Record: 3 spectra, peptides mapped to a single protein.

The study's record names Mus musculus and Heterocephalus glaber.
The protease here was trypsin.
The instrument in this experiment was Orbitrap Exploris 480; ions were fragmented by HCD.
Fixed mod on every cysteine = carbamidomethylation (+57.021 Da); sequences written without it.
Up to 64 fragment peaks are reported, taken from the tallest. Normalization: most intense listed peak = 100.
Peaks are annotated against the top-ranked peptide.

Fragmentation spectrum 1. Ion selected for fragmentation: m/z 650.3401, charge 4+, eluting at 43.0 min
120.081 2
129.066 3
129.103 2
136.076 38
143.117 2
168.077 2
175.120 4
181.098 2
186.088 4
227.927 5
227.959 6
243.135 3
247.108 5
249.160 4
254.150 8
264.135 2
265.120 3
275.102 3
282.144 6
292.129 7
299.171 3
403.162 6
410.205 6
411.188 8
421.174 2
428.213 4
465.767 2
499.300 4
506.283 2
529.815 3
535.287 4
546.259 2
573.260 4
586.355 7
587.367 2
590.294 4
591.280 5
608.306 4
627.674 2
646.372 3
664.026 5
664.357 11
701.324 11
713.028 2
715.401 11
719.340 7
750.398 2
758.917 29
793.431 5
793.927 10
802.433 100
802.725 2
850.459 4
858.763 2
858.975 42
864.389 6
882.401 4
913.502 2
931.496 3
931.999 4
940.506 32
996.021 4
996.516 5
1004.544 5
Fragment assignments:
y1: 175.120
y4: 499.300
y5: 646.372
y7^2: 465.767
y8^2: 529.815
y9^2: 586.355
y11^2: 715.401
y12^2: 758.917
y12^3: 506.283
y13^2: 802.433
y13^3: 535.287
y14^2: 858.975
y15^2: 940.506
y16^2: 1004.544
b2: 186.088
b3: 299.171
b4: 428.213
b5: 591.280
b6: 719.340
b7: 882.401
y7-NH3: 913.502
y12-NH3^2: 750.398
y13-H2O^2: 793.431
y13-NH3^2: 793.927
y14-NH3^2: 850.459
y15-H2O^2: 931.496
y15-NH3^2: 931.999
y16-NH3^2: 996.021
b2-H2O: 168.077
b3-NH3: 282.144
b4-H2O: 410.205
b4-NH3: 411.188
b5-H2O: 573.260
b6-H2O: 701.324
b7-H2O: 864.389
internal IE: 243.135
internal YQ-CO: 264.135
internal YQ: 292.129
internal EYQ-H2O: 403.162
internal EYQ: 421.174
Imm-F: 120.081
Imm-Y: 136.076
y16-NH3^2 M+1: 996.516
Peptide: QGIEYQYLSSEELKQRFPNLR
Probability correct: 99%
Alternatives: none found

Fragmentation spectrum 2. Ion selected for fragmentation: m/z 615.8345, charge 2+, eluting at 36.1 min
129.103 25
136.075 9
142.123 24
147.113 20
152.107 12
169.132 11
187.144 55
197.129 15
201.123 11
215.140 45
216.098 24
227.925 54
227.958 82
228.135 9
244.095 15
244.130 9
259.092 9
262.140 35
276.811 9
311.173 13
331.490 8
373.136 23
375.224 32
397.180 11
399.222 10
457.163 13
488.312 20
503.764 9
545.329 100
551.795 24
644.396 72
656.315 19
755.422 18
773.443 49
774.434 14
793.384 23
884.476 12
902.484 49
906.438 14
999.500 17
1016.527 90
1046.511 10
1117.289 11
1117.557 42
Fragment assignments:
y1: 147.113
y2: 262.140
y3: 375.224
y4: 488.312
y5: 545.329
y6: 644.396
y7: 773.443
y8: 902.484
y9: 1016.527
b2: 215.140
y1-H2O: 129.103
y2-H2O: 244.130
y8-H2O: 884.476
y9-NH3: 999.500
b2-H2O: 197.129
b3-H2O: 311.173
a2: 187.144
internal TN: 216.098
internal NE: 244.095
internal EE: 259.092
internal NEE: 373.136
internal EVGL: 399.222
Peptide: LTNEEVGLLDK
Probability correct: 99%
Alternatives: none found

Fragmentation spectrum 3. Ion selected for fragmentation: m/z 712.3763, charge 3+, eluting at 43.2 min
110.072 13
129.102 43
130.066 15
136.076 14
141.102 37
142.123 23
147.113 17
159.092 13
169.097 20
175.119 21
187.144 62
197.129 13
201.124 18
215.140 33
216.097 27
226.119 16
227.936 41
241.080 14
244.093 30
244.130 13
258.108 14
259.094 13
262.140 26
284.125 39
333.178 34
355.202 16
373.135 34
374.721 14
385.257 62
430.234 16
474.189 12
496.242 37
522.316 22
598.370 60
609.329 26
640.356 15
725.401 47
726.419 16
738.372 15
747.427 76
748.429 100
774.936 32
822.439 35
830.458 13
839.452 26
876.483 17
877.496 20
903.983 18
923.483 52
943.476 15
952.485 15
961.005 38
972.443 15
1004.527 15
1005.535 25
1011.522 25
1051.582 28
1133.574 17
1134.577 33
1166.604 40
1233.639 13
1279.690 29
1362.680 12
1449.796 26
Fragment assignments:
y1: 147.113
y2: 262.140
y3: 333.178
y4: 496.242
y5: 609.329
y8: 822.439
y9: 923.483
y10: 1051.582
y11: 1166.604
y12: 1279.690
y12^2: 640.356
y14: 1449.796
y14^2: 725.401
y15^2: 774.936
y16^2: 839.452
y17^2: 903.983
y18^2: 961.005
y19^2: 1011.522
b2: 215.140
y1-H2O: 129.102
y2-H2O: 244.130
y16-H2O^2: 830.458
b2-H2O: 197.129
a2: 187.144
internal TN: 216.097
internal EE-H2O: 241.080
internal NE: 244.093
internal EE: 259.094
internal NEE: 373.135
Imm-Y: 136.076
Peptide: LTNEEVGLLDKTGGVLYADK
Probability correct: 90%
Alternatives: none found
Likely interfering peptide: PADVSKWTGPLSLQEVEEQPQHPLR (4+, m/z 711.12): b2 169.097, y1 175.119, b3 284.125, y3 385.257, y4 522.316, y6 747.427, y8 1004.527, y9 1133.574

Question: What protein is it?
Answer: Peroxisomal sarcosine oxidase (Pipox, G5BVJ3, Heterocephalus glaber).

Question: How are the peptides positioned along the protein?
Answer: QGIEYQYLSSEELKQRFPNLR (112-132), LTNEEVGLLDK (133-143), LTNEEVGLLDKTGGVLYADK (133-152).

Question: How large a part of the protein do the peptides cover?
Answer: Covered: 41 of 389 residues = 11%.